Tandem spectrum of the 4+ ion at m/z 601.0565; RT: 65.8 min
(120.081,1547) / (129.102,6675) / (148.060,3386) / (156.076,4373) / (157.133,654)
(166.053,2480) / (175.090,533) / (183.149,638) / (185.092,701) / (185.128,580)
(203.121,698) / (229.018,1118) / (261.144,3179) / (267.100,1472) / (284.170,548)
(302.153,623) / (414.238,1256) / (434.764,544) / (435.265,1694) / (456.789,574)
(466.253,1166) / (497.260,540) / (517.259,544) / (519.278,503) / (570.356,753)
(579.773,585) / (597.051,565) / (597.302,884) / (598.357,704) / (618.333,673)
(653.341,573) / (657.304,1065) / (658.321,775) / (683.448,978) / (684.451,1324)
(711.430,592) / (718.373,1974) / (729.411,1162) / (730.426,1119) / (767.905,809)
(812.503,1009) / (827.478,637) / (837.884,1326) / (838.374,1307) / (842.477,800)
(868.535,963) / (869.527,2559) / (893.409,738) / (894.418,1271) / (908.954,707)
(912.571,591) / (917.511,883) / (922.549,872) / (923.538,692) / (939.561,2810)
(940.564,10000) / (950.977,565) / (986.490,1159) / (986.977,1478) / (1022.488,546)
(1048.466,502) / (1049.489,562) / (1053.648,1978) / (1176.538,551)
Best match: KAMVALIDVFHQYSGREGDKH
Certainty: 99%
Molecular formula: C106H165N31O31S
Monoisotopic mass: 2400.2008 Da
Precursor error: -1.6 ppm
Share of listed intensity explained: 18%
Bond coverage: 10 of 20
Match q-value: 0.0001
Protein match: Protein S100-B (S100B, P04271)
Residues: 6-26
Species: Homo sapiens
Measured neutral mass: 2400.197 Da
Stretches of unproven order: K1-V4, V9-F10, Y13-D19
Annotation: 120.081 -> Imm-F; 156.076 -> y1; 284.170 -> y2; 579.773 -> y10-H2O 2+; 657.304 -> y11 2+; 837.884 -> y14 2+; 842.477 -> b8; 894.418 -> y15 2+; 923.538 -> b9-H2O; 950.977 -> y16 2+; 986.490 -> y17 2+; 1048.466 -> y9; 1176.538 -> y10

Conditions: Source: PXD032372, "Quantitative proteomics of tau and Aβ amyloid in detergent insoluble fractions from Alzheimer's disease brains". Organism(s): Homo sapiens. Recorded for this sample: material: frontal cortex; clinical group: Alzheimer's disease. Digestion protease: Lys-N. Fragmentation was carried out by HCD, with Orbitrap Eclipse as the instrument.